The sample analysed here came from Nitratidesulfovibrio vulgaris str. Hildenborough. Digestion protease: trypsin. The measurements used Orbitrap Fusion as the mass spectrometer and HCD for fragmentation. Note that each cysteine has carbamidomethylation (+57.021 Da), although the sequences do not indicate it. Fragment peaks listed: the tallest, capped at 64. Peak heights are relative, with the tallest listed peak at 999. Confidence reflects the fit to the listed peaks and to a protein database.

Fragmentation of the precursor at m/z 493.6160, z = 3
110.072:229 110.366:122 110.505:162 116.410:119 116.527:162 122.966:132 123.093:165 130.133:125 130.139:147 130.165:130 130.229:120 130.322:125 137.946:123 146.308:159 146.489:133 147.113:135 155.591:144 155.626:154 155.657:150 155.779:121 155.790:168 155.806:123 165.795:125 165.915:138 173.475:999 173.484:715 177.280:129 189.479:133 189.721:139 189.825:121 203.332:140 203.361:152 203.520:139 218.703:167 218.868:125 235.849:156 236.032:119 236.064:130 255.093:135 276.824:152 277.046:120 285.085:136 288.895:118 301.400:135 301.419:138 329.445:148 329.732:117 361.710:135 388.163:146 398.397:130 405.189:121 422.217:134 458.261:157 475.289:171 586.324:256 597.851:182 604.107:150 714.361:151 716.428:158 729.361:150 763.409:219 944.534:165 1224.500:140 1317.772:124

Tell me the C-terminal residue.
Lysine (K)

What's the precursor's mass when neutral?
The expression (m/z − 1.00728) × 3 evaluates to 1477.826 Da.

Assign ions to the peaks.
147.113 is y1, 475.289 is y4, 716.428 is y6, 944.534 is y8, 597.851 is y10++, 422.217 is b4, 763.409 is b7, 458.261 is y4-NH3, 586.324 is y5-NH3, 405.189 is b4-NH3, 110.072 is imm H

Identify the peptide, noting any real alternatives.
NGIHIIDLQQTVK [very strong]